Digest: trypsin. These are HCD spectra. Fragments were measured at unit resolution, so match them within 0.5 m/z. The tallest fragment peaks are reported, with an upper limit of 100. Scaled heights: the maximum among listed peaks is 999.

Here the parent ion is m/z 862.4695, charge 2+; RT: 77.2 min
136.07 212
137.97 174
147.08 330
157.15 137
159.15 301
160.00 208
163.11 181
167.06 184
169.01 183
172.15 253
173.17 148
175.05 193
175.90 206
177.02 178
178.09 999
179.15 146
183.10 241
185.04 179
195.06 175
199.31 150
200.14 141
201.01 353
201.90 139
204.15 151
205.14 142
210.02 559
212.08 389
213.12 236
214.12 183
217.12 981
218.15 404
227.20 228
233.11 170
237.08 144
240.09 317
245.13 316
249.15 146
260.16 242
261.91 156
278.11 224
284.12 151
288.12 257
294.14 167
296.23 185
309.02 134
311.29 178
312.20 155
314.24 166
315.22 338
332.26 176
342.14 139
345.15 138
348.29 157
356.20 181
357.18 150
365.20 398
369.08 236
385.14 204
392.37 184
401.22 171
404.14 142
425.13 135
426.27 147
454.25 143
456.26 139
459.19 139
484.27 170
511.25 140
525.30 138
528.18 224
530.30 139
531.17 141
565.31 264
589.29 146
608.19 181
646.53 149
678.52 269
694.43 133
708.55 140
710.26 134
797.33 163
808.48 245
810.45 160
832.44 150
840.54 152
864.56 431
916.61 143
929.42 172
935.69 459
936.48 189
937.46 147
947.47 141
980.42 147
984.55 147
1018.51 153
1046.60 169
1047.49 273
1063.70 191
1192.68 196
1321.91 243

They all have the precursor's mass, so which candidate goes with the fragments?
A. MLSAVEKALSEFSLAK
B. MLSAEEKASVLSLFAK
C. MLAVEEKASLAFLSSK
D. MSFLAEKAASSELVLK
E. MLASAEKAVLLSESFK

The answer is B. How many b and y ions does each candidate match? 8 for A, 15 for B, 4 for C, 4 for D and 8 for E.

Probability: 99%
Labelled peaks:
m/z 147.08: y(1)
m/z 217.12: a(2)
m/z 227.20: b(2)-H2O
m/z 245.13: b(2)
m/z 314.24: b(3)-H2O
m/z 332.26: b(3)
m/z 365.20: y(3)
m/z 385.14: b(4)-H2O
m/z 565.31: y(5)
m/z 678.52: y(6)
m/z 864.56: y(8)
m/z 929.42: b(9)-H2O
m/z 935.69: y(9)
m/z 947.47: b(9)
m/z 1046.60: b(10) or y(10)-NH3
m/z 1063.70: y(10)
m/z 1192.68: y(11)